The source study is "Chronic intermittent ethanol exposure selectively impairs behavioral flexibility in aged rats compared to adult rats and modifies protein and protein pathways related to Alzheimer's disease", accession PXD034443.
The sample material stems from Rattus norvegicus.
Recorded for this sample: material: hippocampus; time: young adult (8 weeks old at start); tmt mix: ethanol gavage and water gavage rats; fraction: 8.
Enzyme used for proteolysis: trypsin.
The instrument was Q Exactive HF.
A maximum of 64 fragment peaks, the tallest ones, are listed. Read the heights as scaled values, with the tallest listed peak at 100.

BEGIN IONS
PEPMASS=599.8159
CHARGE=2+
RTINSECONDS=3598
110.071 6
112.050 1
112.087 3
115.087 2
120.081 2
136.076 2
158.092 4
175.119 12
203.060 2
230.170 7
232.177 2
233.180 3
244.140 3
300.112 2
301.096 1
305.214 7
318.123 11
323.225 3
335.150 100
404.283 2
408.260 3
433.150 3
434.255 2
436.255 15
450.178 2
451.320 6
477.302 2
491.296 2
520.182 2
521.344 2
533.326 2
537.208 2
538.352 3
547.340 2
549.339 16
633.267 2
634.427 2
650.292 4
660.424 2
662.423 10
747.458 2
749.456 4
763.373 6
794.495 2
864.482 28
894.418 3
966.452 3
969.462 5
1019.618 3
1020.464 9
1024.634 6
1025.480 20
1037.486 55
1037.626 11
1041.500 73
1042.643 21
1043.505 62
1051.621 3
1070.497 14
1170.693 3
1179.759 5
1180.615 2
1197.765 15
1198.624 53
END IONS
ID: [TMTpro]-MLLSDC[Carbamidomethyl]R
P(correct): 99%
Formula: C43[13C]7H88N12[15N]2O15S2
Monoisotopic mass: 1197.6171 Da
Share of listed intensity explained: 44%
Bond coverage: 6 of 6
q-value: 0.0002
Source protein: Leucine-rich PPR motif-containing protein, mitochondrial (Lrpprc, Q5SGE0)
Location: 1037-1043
Taxon: Rattus norvegicus
Peak labels:
* 112.087 = imm(R-NH3)
* 158.092 = y1-NH3
* 175.119 = y1
* 305.214 = tag ion
* 318.123 = y2-NH3
* 335.150 = y2
* 408.260 = a1
* 433.150 = y3-NH3
* 436.255 = b1
* 450.178 = y3
* 520.182 = y4-NH3
* 521.344 = a2
* 537.208 = y4
* 549.339 = b2
* 633.267 = y5-NH3
* 634.427 = a3
* 650.292 = y5
* 662.423 = b3
* 749.456 = b4
* 763.373 = y6
* 864.482 = b5
* 1198.624 = precursor